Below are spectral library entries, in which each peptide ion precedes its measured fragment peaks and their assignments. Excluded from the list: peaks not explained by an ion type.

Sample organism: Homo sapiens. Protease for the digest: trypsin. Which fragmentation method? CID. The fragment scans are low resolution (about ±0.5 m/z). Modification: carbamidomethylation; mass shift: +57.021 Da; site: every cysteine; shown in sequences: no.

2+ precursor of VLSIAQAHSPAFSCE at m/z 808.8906
308.2 73 y2
395.1 189 y3
542.3 80 y4
710.0 999 y6
710.9 242 y6 isotope
735.5 92 b14^2
797.6 467 y7
800.2 358 precursor-H2O^2
907.6 71 b9
934.5 80 y8
1005.5 67 y9
1057.7 115 b11-H2O
1075.6 130 b11
1222.7 306 b12
1309.7 66 b13
Probability correct: 99%